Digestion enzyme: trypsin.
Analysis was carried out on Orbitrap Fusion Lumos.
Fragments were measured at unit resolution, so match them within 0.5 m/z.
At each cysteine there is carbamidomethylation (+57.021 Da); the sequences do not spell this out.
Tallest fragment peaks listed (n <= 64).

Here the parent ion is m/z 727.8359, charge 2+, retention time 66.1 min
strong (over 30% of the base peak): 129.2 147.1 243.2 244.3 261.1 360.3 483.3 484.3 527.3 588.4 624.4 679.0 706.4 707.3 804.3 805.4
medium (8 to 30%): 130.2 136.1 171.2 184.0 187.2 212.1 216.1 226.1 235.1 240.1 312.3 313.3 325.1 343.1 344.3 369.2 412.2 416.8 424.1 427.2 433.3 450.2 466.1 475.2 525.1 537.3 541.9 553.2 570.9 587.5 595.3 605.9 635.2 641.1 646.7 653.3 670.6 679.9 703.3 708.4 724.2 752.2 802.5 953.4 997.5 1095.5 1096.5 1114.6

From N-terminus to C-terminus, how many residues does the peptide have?
The peptide has 12 residues.

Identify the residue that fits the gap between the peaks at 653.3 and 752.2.
The match is valine (V): gap 98.9, residue mass 99.1.

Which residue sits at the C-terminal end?
Lysine (K).

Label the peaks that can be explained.
147.1 [y1 +K], 261.1 [y2 +N], 360.3 [y3 +V], 475.2 [y4 +D], 588.4 [y5 +L], 703.3 [y6 +D], 802.5 [y7 +V], 243.2 [b2 +KN], 525.1 [b4 +S(+79.97)D], 653.3 [b5 +Q], 752.2 [b6 +V], 1095.5 [b9 +DLD], 129.2 [y1-H2O], 1114.6 [y10-H3PO4], 226.1 [b2-NH3], 312.3 [b3-H3PO4], 427.2 [b4-H3PO4], 997.5 [b9-H3PO4], 605.9 [b11-H3PO4++], 679.0 [parent-H3PO4++]

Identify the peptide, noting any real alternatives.
KNS(+79.97)DQVDLDVNK
Chance of being right: 99%